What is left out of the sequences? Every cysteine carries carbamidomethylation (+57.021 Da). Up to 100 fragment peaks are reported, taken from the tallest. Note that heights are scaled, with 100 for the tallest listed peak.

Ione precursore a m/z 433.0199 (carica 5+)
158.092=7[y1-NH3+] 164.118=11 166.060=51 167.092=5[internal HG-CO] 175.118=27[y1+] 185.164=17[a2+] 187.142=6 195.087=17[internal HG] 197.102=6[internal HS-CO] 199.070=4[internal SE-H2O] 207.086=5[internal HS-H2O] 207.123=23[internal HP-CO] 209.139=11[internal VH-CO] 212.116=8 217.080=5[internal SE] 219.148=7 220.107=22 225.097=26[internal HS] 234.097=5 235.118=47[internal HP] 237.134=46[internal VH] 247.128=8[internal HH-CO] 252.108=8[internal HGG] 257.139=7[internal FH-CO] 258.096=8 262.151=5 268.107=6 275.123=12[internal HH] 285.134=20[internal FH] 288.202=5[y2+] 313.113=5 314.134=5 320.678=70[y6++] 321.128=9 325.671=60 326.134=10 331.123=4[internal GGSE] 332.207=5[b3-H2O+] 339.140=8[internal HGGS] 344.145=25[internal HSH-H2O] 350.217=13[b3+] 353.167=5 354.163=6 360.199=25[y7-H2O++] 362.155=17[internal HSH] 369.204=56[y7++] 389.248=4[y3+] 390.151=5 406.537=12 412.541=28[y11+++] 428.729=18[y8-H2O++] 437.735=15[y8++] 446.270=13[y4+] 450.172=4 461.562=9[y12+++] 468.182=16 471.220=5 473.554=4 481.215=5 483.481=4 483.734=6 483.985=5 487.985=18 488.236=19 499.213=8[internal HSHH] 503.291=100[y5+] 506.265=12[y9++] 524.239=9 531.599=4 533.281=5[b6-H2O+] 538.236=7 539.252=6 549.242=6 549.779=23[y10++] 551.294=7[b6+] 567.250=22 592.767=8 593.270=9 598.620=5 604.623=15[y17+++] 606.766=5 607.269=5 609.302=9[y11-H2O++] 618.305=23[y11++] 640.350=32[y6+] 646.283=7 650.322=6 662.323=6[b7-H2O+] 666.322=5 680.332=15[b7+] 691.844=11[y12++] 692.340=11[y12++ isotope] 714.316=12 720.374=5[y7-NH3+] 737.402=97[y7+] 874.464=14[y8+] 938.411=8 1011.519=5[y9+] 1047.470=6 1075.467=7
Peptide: LVHGGSEVFHSHHPHGGTIR
Conf.: very strong
Molecular formula: C95H141N33O26 | Share of listed intensity explained: 68% | Bond coverage: 15 of 19 | Protein: Plastocyanin-like domain-containing protein (NITMOv2_3660, A0A0K2GHG0) | Protein's organism: Nitrospira moscoviensis | Observed mass: 2160.063 Da | Order taken from the database: L1-H3, G4-S6

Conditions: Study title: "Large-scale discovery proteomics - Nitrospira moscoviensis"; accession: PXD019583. Taxon: Nitrospira moscoviensis. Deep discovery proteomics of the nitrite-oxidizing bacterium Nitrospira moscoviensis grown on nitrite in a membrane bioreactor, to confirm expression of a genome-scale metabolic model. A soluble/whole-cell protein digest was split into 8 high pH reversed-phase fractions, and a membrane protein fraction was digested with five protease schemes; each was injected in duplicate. Sample conditions: run type: fraction series; strain: M-1; genome: NZ_CP011801.1; material: cells; medium: NOB mineral salts medium with nitrite; setting: membrane bioreactor, steady state; extract: soluble protein fraction, high pH reversed-phase fractionated; fraction: high pH fraction 6. Protease used: trypsin. Data acquired on Q Exactive.